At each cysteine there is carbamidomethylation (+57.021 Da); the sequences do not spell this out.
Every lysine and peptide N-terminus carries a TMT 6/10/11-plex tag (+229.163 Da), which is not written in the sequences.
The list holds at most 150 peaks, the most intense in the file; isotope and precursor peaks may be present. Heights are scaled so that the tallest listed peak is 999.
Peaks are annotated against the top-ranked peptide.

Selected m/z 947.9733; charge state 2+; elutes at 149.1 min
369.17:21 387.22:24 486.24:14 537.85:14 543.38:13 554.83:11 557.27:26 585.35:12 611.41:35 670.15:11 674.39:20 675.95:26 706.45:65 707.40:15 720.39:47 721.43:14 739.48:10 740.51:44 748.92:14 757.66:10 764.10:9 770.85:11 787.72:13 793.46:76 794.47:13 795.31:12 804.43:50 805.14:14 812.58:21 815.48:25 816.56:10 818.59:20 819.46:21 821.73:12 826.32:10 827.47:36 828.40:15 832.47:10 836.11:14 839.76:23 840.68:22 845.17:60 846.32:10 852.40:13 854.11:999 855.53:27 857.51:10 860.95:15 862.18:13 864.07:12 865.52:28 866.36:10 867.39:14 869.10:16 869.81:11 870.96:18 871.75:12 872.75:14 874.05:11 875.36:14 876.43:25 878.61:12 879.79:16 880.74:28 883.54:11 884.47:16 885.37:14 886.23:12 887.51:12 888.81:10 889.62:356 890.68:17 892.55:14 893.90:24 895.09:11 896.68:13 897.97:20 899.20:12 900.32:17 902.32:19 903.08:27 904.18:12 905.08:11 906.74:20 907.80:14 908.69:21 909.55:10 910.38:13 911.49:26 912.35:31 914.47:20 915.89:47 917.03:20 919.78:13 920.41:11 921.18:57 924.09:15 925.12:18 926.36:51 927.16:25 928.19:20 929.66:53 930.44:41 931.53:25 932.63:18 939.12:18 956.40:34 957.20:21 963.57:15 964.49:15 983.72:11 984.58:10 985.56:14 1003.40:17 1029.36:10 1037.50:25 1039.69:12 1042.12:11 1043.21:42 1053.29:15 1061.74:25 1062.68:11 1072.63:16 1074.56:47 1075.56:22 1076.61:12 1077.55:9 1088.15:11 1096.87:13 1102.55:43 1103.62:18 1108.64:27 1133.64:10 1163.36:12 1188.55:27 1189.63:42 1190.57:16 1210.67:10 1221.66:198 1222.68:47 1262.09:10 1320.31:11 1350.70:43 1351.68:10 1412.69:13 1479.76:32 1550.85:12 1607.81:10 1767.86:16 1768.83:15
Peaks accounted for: 387.22 -> a2 | 674.39 -> y6 | 706.45 -> b4 | 707.40 -> b4 isotope | 793.46 -> b5 | 794.47 -> b5 isotope | 1037.50 -> b7 | 1102.55 -> y10 | 1103.62 -> y10 isotope | 1108.64 -> b8 | 1189.63 -> y11 | 1190.57 -> y11 isotope | 1221.66 -> b9 | 1222.68 -> b9 isotope | 1350.70 -> b10 | 1351.68 -> b10 isotope | 1479.76 -> b11
Top hit: QGQYSPM(ox)AIEEQVAV 0.75 or QGQYSP(ox)MAIEEQVAV 0.15

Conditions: This one is from Mus musculus. Protease for the digest: trypsin. Fragmentation: CID; instrument: Orbitrap Fusion Lumos. Fragment tolerance: 0.5 m/z.